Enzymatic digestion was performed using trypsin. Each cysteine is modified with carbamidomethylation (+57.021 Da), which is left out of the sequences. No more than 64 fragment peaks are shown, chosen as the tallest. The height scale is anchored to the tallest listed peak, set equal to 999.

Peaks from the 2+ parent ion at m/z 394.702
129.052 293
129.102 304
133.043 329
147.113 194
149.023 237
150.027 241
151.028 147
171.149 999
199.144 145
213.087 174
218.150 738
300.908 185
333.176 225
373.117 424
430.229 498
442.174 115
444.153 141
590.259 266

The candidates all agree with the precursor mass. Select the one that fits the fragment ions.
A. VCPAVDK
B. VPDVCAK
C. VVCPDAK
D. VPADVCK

Option C. The b and y ion matches total 1 for A, 2 for B, 6 for C and 1 for D.

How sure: 0.99
Marked peaks:
ion	m/z
y1	147.113
y2	218.150
y3	333.176
y4	430.229
y5	590.259
b2	199.144
y1-H2O	129.102
a2	171.149
int. PD	213.087
int. CPD	373.117
int. CPDA	444.153
immonium C(cam)	133.043